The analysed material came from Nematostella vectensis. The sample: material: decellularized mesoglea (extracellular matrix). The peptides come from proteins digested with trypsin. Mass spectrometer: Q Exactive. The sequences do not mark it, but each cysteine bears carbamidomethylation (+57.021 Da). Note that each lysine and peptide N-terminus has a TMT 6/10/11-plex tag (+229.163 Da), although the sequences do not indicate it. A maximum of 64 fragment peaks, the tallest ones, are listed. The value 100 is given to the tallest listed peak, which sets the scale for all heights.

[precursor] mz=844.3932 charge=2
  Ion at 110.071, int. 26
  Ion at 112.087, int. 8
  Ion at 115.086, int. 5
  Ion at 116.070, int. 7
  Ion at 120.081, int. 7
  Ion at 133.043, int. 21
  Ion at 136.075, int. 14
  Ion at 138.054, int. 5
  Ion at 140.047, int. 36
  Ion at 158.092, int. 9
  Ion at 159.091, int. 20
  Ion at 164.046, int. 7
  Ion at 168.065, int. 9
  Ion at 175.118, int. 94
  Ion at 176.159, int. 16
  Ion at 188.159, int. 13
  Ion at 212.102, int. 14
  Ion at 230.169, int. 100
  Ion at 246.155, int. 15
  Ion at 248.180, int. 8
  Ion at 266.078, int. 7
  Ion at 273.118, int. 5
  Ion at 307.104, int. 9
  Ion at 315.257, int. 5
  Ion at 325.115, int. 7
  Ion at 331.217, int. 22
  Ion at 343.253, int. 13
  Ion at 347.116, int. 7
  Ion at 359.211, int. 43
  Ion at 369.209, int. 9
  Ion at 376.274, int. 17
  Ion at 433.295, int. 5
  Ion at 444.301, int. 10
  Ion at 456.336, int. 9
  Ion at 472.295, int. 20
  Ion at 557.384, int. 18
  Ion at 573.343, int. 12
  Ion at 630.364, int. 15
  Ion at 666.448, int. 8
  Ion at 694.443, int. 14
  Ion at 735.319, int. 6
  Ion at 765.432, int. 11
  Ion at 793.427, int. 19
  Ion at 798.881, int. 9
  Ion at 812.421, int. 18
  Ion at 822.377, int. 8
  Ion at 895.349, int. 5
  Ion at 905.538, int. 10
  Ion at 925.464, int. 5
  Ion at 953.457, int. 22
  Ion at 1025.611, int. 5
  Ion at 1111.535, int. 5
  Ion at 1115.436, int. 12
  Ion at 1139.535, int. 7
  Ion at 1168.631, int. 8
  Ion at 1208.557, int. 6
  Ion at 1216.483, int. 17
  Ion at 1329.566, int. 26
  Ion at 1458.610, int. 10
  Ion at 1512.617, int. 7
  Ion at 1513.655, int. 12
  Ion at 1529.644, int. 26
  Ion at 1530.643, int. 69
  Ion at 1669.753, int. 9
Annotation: R-17 immonium = 112.087, C(cam) immonium = 133.043, Y immonium = 136.075, y1-17 = 158.092, W immonium = 159.091, y1 = 175.118, intact tag = 230.169, y2-17 = 273.118, a1 = 331.217, b1 = 359.211, a2 = 444.301, b2 = 472.295, b3 = 573.343, b4 = 630.364, y5 = 735.319, a5 = 765.432, b5 = 793.427, y6 = 895.349, a6 = 925.464, b6 = 953.457, a7 = 1111.535, y8 = 1115.436, b7 = 1139.535, y9 = 1216.483, y10 = 1329.566, b10 = 1513.655
Peptide: ELTGYCWCVDR
Confidence in the match: 99%
Error: +1.3 ppm
Share of listed intensity explained: 53%
Backbone bonds with an ion: 8 of 10
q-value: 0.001
Species: Nematostella vectensis
Order not fixed by the main ion series: C8-D10